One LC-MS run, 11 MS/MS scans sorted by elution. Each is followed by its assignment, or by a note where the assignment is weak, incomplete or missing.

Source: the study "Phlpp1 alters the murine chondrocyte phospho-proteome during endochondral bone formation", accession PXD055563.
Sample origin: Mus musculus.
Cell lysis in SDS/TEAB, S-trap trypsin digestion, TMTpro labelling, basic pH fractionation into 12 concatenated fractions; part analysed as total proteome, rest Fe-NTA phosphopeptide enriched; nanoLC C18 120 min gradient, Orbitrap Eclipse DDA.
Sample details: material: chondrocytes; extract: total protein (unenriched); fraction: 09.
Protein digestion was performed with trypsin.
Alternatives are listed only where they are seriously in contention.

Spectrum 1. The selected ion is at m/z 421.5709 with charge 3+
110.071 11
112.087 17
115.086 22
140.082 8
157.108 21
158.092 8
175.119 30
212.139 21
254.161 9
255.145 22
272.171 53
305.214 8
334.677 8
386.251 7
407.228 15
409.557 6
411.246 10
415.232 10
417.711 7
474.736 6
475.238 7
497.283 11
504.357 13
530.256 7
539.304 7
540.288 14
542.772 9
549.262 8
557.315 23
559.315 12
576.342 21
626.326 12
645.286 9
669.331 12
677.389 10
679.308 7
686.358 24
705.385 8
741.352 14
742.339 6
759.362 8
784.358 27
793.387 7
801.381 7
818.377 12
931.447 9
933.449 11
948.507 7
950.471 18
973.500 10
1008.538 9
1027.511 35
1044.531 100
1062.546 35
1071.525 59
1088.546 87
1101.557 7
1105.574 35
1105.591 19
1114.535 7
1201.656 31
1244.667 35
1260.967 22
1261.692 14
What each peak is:
mz,ion
175.119,y1 +R
272.171,y2 +P
557.315,y4 +ER
705.385,b4
157.108,y1-18
158.092,y1-17
254.161,y2-18
255.145,y2-17
411.246,y3-17
539.304,y4-18
540.288,y4-17
626.326,y5-18
973.500,b6-17
415.232,precursor-18^3
112.087,immonium R-17
305.214,cleaved tag
First choice: [+304.2071]-SPESERPR isolated at M+1, probability 0.30; [+304.2071]-SPSEERPR isolated at M+1, probability 0.10; anything else, probability 0.60
Two adjacent residues could be the other way round.

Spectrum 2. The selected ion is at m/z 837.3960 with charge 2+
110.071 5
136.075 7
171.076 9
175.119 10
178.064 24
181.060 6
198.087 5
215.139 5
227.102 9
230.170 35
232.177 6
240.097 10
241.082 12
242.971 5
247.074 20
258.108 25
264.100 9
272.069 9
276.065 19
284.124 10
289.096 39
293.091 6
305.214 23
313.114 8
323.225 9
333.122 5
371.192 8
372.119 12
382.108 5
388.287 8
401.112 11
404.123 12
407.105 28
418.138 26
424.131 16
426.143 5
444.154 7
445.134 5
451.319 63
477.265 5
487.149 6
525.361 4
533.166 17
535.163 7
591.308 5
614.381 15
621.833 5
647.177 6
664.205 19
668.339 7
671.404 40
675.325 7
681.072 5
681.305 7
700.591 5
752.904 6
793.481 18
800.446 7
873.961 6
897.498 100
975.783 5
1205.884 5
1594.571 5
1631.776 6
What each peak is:
mz,ion
451.319,y1 +K[+304.2071]
614.381,y2 +Y
671.404,y3 +G
800.446,y4 +E
897.498,y5 +P
247.074,b2 +MD
407.105,b3 +C[+57.0215]
535.163,b4 +Q
664.205,b5 +E
647.177,b5-17
284.124,int PEG
371.192,int QEI
404.123,int DC[+57.0215]Q
418.138,int C[+57.0215]QE
533.166,int DC[+57.0215]QE
136.075,immonium Y
305.214,cleaved tag
First choice: MDC[+57.0215]QEIPEGYK[+304.2071], probability 0.99
Modified residues: carbamidomethylation on C3 and a TMTpro tag on K11
Calculated monoisotopic mass: 1672.7761 Da
Bonds covered: 9 of 10
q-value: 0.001
Residues whose order the peaks leave open: M1-D2

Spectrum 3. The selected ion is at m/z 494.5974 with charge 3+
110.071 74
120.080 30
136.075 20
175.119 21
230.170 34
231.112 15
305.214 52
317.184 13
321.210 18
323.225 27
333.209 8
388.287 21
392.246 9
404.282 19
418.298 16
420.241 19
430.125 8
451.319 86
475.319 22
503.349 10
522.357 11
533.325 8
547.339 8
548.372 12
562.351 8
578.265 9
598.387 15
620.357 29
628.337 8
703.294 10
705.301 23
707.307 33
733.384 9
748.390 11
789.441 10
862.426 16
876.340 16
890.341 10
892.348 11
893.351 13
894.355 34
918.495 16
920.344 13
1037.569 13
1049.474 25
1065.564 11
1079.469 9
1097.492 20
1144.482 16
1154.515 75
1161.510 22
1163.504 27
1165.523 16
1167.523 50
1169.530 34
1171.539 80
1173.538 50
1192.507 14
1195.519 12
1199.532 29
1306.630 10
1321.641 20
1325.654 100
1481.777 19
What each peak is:
mz,ion
451.319,y1 +K[+304.2071]
733.384,y3 +ME[+21.9819]
862.426,y4 +E
392.246,b1 +[+304.2071]-S
620.357,b3 +LD
1481.777,precursor
305.214,cleaved tag
First choice: [+304.2071]-SLDEMEK[+304.2071] with a sodium ion in place of a proton (+21.982 Da) (unlocalised), probability 0.40; anything else, probability 0.60

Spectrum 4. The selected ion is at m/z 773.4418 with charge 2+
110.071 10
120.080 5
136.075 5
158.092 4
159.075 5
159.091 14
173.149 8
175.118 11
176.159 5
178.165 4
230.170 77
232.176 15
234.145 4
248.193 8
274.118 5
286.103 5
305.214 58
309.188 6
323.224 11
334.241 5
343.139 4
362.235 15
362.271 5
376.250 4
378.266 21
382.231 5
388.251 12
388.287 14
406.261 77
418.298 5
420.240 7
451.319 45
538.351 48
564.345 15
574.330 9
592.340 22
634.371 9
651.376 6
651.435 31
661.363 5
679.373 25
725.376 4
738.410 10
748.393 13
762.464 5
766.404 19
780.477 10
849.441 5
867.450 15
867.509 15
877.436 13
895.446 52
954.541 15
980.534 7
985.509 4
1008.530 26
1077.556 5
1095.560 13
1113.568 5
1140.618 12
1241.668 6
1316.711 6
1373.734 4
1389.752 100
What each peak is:
mz,ion
451.319,y1 +K[+304.2071]
538.351,y2 +S
651.435,y3 +L
780.477,y4 +E
867.509,y5 +S
954.541,y6 +S
1140.618,y7 +W
406.261,b1 +[+304.2071]-T
592.340,b2 +W
679.373,b3 +S
766.404,b4 +S
895.446,b5 +E
1008.530,b6 +L
1095.560,b7 +S
762.464,y4-18
382.231,y4-17^2
574.330,b2-18
661.363,b3-18
748.393,b4-18
877.436,b5-18
1077.556,b7-18
378.266,a1
564.345,a2
651.376,a3
738.410,a4
867.450,a5
980.534,a6
274.118,int WS
159.091,immonium W
305.214,cleaved tag
First choice: [+304.2071]-TWSSELSK[+304.2071], probability 0.99
Modified residues: a TMTpro tag on the N-terminus and a TMTpro tag on K8
Calculated monoisotopic mass: 1544.8696 Da
Bonds covered: 7 of 7
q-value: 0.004
Residues whose order the peaks leave open: none

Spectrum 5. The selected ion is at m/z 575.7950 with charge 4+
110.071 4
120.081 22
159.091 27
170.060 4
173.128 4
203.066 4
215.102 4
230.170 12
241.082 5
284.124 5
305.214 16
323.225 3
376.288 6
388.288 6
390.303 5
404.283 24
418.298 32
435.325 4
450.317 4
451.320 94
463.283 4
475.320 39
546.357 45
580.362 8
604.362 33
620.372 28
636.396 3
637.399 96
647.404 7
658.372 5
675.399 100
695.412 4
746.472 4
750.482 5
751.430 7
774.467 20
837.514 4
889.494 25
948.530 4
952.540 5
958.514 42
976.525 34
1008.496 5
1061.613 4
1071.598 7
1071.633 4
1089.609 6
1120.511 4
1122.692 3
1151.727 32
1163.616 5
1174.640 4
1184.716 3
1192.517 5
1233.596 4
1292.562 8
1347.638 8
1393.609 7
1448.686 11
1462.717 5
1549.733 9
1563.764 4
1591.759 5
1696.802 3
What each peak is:
mz,ion
451.320,y1 +K[+304.2071]
580.362,y2 +E
1120.511,y6
1233.596,y7 +L
1347.638,y8 +N
1448.686,y9 +T
1549.733,y10 +T
1696.802,y11 +F
404.283,b1 +[+304.2071]-V
475.320,b2 +A
604.362,b3 +E
751.430,b4 +F
1462.717,b10
1591.759,b11 +E
1163.616,b8-17
376.288,a1
1563.764,a11
120.081,immonium F
305.214,cleaved tag
First choice: [+304.2071]-VAEFTTNLMEEEEK[+304.2071] + a sodium ion in place of a proton (+21.982 Da) (site open), probability 0.90

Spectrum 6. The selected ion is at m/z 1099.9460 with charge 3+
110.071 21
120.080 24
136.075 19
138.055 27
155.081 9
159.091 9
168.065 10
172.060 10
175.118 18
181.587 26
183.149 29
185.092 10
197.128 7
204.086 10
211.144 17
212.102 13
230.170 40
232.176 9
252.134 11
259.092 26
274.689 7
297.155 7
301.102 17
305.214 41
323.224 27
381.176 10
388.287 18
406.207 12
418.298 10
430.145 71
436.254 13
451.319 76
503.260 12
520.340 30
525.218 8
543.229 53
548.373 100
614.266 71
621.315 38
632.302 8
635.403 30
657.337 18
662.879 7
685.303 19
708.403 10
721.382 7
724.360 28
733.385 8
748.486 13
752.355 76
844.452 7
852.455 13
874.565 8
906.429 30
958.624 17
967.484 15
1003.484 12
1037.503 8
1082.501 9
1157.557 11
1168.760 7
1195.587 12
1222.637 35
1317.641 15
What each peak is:
mz,ion
451.319,y1 +K[+304.2071]
548.373,y2 +P
274.689,y2^2
635.403,y3 +S
748.486,y4 +L
958.624,y6 +PI
1168.760,y8 +PL
621.315,b4
752.355,b5 +M
906.429,b7 +PG
1003.484,b8 +P
1157.557,b10 +PG
724.360,a5
252.134,int PGP
381.176,int PPGE
406.207,int PGPPG
436.254,int QPLP
503.260,int PGPPGP
305.214,cleaved tag
First choice: [+304.2071]-GDSGMPGPPGPPGPPGEVIQPLPILSPK[+304.2071] isolated at M+1, probability 0.90
Modified residues: a TMTpro tag on the N-terminus and a TMTpro tag on K28
Calculated monoisotopic mass: 3295.8136 Da
Bonds covered: 11 of 27
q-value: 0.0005
Residues whose order the peaks leave open: G1-G4, P6-G7, P9-G10, P11-Q20, P21-L22, P23-I24

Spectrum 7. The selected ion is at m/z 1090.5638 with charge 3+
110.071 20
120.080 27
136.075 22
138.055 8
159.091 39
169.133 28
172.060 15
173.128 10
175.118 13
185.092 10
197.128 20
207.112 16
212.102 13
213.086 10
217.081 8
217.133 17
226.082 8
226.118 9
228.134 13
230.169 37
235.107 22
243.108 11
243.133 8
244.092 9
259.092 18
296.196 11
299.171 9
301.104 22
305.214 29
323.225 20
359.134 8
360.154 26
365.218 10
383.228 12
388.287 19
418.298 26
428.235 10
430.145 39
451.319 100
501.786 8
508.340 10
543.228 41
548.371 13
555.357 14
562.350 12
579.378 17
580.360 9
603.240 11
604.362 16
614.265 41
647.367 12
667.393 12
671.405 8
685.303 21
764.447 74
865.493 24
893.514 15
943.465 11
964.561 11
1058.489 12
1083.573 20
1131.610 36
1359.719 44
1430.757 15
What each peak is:
mz,ion
451.319,y1 +K[+304.2071]
508.340,y2 +G
671.405,y3 +Y
418.298,b1 +[+304.2071]-I
555.357,b2 +H
501.786,b6^2
1131.610,b7 +E
1359.719,b9 +ID
1430.757,b10 +A
110.071,immonium H
120.080,immonium F
136.075,immonium Y
159.091,immonium W
305.214,cleaved tag
First choice: [+304.2071]-IHIGNYEIDAWYFSPFPEDYGK[+304.2071], probability 0.75; anything else, probability 0.25

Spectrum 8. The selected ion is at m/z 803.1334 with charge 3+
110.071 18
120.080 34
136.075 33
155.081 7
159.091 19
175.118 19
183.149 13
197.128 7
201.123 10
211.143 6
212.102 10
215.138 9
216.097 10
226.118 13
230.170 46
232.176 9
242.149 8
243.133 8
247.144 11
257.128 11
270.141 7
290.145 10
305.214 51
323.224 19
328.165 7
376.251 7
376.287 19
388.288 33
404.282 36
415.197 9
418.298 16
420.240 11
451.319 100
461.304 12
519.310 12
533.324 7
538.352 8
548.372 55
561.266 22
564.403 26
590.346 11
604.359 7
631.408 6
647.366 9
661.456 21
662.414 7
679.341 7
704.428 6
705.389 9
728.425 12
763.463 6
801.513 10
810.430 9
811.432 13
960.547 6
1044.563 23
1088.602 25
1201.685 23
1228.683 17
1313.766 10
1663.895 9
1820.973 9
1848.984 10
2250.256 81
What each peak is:
mz,ion
451.319,y1 +K[+304.2071]
728.425,y3 +NY
1663.895,y11
404.282,b1 +[+304.2071]-V
461.304,b2 +G
631.408,b4 +LG
801.513,b6 +LG
1228.683,b9 +YLE[+21.9819]
376.287,a1
136.075,immonium Y
305.214,cleaved tag
First choice: [+304.2071]-VGLGLGYLELPQINYK[+304.2071] with a sodium ion in place of a proton (+21.982 Da) (unlocalised), probability 0.90

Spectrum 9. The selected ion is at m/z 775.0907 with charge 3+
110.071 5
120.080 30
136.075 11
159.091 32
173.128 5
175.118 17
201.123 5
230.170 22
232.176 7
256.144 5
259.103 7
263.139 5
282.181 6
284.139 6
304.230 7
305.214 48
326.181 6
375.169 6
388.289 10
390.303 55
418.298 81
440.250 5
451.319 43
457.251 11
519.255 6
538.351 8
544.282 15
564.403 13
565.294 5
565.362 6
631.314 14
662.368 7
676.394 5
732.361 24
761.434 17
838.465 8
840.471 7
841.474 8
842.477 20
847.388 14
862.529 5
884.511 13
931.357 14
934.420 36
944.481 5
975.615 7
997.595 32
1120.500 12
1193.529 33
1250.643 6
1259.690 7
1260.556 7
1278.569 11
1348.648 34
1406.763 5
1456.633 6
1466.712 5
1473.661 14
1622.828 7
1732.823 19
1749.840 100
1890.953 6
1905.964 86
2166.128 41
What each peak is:
mz,ion
451.319,y1 +K[+304.2071]
565.362,y2 +N
862.529,y5 +PSL
975.615,y6 +L
1259.690,y8 +FD[+21.9819]
1406.763,y9 +F
1622.828,y11 +SE
1905.964,y13 +PW
418.298,b1 +[+304.2071]-I
1348.648,b8
944.481,y13-18^2
390.303,a1
120.080,immonium F
159.091,immonium W
305.214,cleaved tag
First choice: [+304.2071]-IPWSEFFDLPSLNK[+304.2071] and a sodium ion in place of a proton (+21.982 Da), position not fixed by the fragments, probability 0.90

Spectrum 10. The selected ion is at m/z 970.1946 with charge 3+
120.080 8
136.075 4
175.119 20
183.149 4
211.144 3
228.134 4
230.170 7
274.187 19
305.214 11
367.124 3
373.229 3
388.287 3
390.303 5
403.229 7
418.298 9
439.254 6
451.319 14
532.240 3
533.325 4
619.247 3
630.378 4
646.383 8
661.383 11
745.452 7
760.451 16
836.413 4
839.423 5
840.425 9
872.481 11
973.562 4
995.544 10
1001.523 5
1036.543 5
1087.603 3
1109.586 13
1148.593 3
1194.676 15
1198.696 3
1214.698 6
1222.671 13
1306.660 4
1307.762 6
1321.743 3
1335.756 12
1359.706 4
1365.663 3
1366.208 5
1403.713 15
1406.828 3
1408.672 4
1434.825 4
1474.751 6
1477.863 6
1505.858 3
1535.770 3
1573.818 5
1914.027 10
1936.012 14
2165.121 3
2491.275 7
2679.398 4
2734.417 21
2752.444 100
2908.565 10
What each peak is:
mz,ion
175.119,y1 +R
274.187,y2 +V
403.229,y3 +E
872.481,y7
1001.523,y8 +E
1148.593,y9 +F
1306.660,y11 +GT
1403.713,y12 +P
1474.751,y13 +A
1573.818,y14 +V
1914.027,y17 +NLI
2491.275,y22
418.298,b1 +[+304.2071]-I
646.383,b3 +NN
745.452,b4 +V
995.544,b6 +ID[+21.9819]
1109.586,b7 +N
1222.671,b8 +L
1335.756,b9 +I
1434.825,b10 +V
1505.858,b11 +A
390.303,a1
1194.676,a8
1307.762,a9
1406.828,a10
1477.863,a11
2908.565,precursor
228.134,int NL
532.240,int PGTFE
120.080,immonium F
305.214,cleaved tag
First choice: [+304.2071]-INNVIDNLIVAPGTFEVQIEEVR with a sodium ion in place of a proton (+21.982 Da); the site is not settled, probability 0.90

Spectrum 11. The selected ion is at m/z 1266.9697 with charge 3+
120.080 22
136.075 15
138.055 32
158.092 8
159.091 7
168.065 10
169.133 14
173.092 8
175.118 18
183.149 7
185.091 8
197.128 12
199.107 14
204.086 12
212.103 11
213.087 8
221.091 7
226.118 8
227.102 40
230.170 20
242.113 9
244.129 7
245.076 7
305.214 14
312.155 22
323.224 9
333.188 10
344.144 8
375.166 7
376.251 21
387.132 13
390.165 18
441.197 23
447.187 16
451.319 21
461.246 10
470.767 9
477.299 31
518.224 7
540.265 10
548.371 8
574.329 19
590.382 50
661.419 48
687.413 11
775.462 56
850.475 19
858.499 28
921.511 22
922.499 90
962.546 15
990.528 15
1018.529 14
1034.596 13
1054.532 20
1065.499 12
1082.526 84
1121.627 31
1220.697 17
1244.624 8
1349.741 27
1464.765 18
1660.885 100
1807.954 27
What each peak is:
mz,ion
175.118,y1 +R
333.188,y3 +TG
461.246,y4 +Q
574.329,y5 +L
687.413,y6 +L
850.475,y7 +Y
921.511,y8 +A
1034.596,y9 +I
1121.627,y10 +S
1220.697,y11 +V
1349.741,y12 +E
1464.765,y13 +D
1660.885,y15 +PV
1807.954,y16 +F
376.251,b1 +[+304.2071]-A
477.299,b2 +T
590.382,b3 +I
661.419,b4 +A
775.462,b5 +N
922.499,b6 +M[+15.9949]
1082.526,b7 +C[+57.0215]
158.092,y1-17
858.499,b6-64
1018.529,b7-64
1065.499,b7-17
1244.624,b9-64
1054.532,a7
169.133,int PV-28
173.092,int AT
197.128,int PV
199.107,int PE-28
221.091,int YG
226.118,int ATA-18
227.102,int PE
244.129,int ATA
245.076,int DE
312.155,int PVD
344.144,int VDE
387.132,int C[+57.0215]PE
390.165,int PEY
441.197,int PVDE
447.187,int PEYG
518.224,int PEYGA
540.265,int PVDEV
120.080,immonium F
136.075,immonium Y
305.214,cleaved tag
First choice: [+304.2071]-ATIANM[+15.9949]C[+57.0215]PEYGATAAFFPVDEVSIAYLLQTGR isolated at M+2, probability 0.99
Modified residues: a TMTpro tag on the N-terminus, oxidation on M6 and carbamidomethylation on C7
Calculated monoisotopic mass: 3795.8813 Da
Bonds covered: 21 of 31
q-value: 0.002
Residues whose order the peaks leave open: P8-F16, P18-V19, T30-G31